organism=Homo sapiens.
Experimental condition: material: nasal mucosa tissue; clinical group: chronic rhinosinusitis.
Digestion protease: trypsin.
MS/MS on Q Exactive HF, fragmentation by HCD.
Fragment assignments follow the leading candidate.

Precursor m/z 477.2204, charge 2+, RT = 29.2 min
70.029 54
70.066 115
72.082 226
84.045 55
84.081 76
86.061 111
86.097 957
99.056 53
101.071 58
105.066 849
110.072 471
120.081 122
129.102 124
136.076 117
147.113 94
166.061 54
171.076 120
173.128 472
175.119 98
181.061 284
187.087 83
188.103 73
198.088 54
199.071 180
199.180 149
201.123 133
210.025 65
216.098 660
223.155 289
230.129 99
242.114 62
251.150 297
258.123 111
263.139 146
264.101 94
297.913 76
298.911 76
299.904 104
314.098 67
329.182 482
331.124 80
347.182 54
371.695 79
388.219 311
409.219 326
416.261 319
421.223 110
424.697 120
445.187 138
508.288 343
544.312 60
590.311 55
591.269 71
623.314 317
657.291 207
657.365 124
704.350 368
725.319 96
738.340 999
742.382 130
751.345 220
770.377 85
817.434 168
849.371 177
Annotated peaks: 738.340 is y6, 216.098 is b2, 508.288 is y4, 409.219 is y3, 623.314 is y5, 72.082 is V immonium, 199.071 is b2-NH3, 849.371 is y7-NH3, 120.081 is F immonium, 424.697 is y7-H2O++, 331.124 is b3, 188.103 is a2, 314.098 is b3-NH3, 101.071 is Q immonium, 84.045 is Q-NH3 immonium, 198.088 is b2-H2O
Sequence: SQDDVSRF, 98%
Modified residues: none; Formula: C39H60N12O16; Calculated mass: 952.4250 Da; Intensity explained: 30%; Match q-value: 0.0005; Species: Homo sapiens; Cleavage: one end was not made by the enzyme